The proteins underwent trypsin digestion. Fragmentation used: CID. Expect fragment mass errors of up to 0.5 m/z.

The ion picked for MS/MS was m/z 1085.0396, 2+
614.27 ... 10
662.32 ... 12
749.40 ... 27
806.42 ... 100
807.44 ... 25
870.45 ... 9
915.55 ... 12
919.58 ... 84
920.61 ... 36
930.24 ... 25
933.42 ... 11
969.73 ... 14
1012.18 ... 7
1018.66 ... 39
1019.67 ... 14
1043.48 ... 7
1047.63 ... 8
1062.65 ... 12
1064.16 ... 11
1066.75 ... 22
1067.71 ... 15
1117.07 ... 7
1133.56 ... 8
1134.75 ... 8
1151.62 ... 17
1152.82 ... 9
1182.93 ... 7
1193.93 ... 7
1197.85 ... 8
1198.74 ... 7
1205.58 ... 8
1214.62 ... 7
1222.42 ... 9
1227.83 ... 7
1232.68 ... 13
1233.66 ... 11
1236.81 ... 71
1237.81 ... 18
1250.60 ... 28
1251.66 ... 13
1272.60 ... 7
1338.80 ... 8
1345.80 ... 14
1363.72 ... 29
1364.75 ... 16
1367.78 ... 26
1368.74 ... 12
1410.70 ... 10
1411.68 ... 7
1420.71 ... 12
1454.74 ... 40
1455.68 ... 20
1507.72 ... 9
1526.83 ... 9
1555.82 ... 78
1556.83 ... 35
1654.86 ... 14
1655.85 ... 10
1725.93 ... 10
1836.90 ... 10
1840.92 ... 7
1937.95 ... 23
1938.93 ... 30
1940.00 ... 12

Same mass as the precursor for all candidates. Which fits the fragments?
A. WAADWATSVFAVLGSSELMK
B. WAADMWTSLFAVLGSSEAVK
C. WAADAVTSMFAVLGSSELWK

Candidate C: WAADAVTSMFAVLGSSELWK. Matching b and y ions: 4 for A, 4 for B and 20 for C.

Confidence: 99%
Annotated peaks: y5 (662.32) | y6 (749.40) | y7 (806.42) | y8 (919.58) | y9 (1018.66) | y11 (1236.81) | y12 (1367.78) | y13 (1454.74) | y14 (1555.82) | y15 (1654.86) | y16 (1725.93) | y17 (1840.92) | b6 (614.27) | b9 (933.42) | b11 (1151.62) | b12 (1250.60) | b13 (1363.72) | b14 (1420.71) | b15 (1507.72) | b18 (1836.90) | b9-H2O (915.55) | b11-H2O (1133.56) | b12-H2O (1232.68) | b13-H2O (1345.80) | y7+i (807.44) | y8+i (920.61) | y9+i (1019.67) | b12-H2O+i (1233.66) | y11+i (1237.81) | b12+i (1251.66) | b13+i (1364.75) | y12+i (1368.74) | y13+i (1455.68) | y14+i (1556.83) | y15+i (1655.85)